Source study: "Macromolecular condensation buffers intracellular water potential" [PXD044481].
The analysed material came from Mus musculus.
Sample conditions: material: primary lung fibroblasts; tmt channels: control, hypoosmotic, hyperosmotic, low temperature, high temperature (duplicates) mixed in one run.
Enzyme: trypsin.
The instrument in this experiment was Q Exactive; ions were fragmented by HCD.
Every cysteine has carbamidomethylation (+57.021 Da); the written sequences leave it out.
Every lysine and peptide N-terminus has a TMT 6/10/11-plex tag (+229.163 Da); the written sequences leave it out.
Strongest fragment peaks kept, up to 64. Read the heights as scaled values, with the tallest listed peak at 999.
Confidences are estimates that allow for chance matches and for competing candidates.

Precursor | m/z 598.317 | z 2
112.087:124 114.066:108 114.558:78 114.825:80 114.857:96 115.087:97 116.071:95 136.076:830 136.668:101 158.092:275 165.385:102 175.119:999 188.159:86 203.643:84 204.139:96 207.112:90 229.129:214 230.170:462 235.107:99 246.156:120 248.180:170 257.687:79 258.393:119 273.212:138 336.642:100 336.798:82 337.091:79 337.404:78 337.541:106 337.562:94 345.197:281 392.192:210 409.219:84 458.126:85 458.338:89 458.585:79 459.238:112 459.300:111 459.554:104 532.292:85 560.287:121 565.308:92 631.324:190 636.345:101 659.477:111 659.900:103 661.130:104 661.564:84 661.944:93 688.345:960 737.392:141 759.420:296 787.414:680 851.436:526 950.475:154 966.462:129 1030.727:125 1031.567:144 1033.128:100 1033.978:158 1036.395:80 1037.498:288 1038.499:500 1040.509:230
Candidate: DNTAGVYAR [99%]
Modifications: only the fixed ones
Chemical formula: C48[13C]4H83N14[15N]O17
Intensity explained: 60%
Bond coverage: 8 of 8
Organism: Mus musculus
Order taken from the database: none
Fragment annotation: imm. R-17 at 112.087; imm. Y at 136.076; y1-17 at 158.092; y1 at 175.119; internal YA-28 at 207.112; y2-17 at 229.129; cleaved tag at 230.170; internal YA at 235.107; y2 at 246.156; b1 at 345.197; y3-17 at 392.192; y3 at 409.219; b2 at 459.238; a3 at 532.292; b3 at 560.287; y5 at 565.308; b4 at 631.324; y6 at 636.345; b5 at 688.345; y7 at 737.392; a6 at 759.420; b6 at 787.414; y8 at 851.436; b7 at 950.475